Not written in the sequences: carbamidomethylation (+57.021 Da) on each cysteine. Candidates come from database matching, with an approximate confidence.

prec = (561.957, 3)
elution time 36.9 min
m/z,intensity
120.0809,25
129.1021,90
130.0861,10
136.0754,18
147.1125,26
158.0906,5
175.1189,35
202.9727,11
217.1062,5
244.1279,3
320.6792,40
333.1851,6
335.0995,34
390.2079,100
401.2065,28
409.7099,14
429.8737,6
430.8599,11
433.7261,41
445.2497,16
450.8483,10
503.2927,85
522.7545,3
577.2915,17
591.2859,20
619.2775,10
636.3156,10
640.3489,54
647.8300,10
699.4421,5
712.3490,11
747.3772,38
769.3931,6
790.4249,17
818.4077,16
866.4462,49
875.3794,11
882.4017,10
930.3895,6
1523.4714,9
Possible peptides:
  FRGEEKAPEHLGASR [0.99]
Modified residues: none
Monoisotopic mass: 1682.8489 Da
Explained intensity: 61%
Backbone bonds with an ion: 9 of 14
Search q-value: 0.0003
Species: Arabidopsis thaliana
Residues the ladder does not order: F1-E5, A13-S14
Ion assignments: 120.0809 = imm F, 158.0906 = y1-17, 175.1189 = y1, 320.6792 = y6^2, 333.1851 = y3, 390.2079 = y4, 409.7099 = b7^2, 433.7261 = y8^2, 503.2927 = y5, 522.7545 = b9^2, 591.2859 = b10^2, 619.2775 = b5, 640.3489 = y6, 647.8300 = b11^2, 747.3772 = b6, 769.3931 = y7, 818.4077 = b7, 866.4462 = y8

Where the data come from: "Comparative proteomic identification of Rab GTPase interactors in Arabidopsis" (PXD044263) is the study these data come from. The sample was prepared from Arabidopsis thaliana. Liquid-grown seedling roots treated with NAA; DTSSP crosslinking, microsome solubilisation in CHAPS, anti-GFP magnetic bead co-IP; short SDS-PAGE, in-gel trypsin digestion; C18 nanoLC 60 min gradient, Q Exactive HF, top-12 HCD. Sample conditions: strain: Col-0; material: roots; treatment: naphthyl acetic acid; dose: 5 µM; time: 3 days after treatment (17 days growth); medium: 0.3x Murashige and Skoog, 1% sucrose, liquid; extract: anti-GFP co-immunoprecipitation of crosslinked microsomes. Digestion: trypsin.